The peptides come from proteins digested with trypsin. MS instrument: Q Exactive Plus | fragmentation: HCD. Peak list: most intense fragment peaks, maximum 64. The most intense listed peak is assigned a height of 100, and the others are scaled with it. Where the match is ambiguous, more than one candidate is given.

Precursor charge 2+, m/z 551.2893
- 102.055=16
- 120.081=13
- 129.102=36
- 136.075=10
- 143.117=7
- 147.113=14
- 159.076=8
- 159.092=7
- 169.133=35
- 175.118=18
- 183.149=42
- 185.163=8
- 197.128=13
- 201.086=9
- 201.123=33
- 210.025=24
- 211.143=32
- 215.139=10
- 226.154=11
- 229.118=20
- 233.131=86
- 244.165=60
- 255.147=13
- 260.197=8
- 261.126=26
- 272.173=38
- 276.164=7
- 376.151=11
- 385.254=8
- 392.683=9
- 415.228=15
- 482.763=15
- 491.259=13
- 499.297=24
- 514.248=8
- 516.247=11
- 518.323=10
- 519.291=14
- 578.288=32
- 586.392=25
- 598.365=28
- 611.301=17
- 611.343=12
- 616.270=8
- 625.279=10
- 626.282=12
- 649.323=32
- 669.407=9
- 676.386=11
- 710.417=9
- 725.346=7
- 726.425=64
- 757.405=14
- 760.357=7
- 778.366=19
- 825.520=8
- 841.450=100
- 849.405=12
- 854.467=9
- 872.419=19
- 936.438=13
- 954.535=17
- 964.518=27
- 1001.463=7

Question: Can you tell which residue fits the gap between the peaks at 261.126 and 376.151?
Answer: Subtraction gives 115.025, which matches the residue mass of aspartate (D) (115.027).

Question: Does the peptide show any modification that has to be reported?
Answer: Yes. What should be reported: oxidation on M1.

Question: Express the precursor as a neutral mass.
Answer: 1100.564 Da = 2 × (m/z − 1.00728).

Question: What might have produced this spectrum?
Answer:
1. M[Oxidation]LDGAVNLPR (confidence 0.99)

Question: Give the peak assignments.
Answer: 175.12 = y1+ +R, 272.17 = y2+ +P, 385.25 = y3+ +L, 499.30 = y4+ +N, 598.37 = y5+ +V, 669.41 = y6+ +A, 726.43 = y7+ +G, 841.45 = y8+ +D, 954.54 = y9+ +L, 261.13 = b2+ +M[Oxidation]L, 376.15 = b3+ +D, 255.15 = y2-NH3+, 197.13 = b2-CH4SO+, 233.13 = a2+, 519.29 = prec-CH4SO++
Probably mixed in: WISDNVSAEASSQTR/3 at m/z 550.93, with 276.16 = y2+, 491.26 = y4+, 578.29 = y5+, 616.27 = b5+, 649.32 = y6+, 778.37 = y7+, 849.41 = y8+, 936.44 = y9+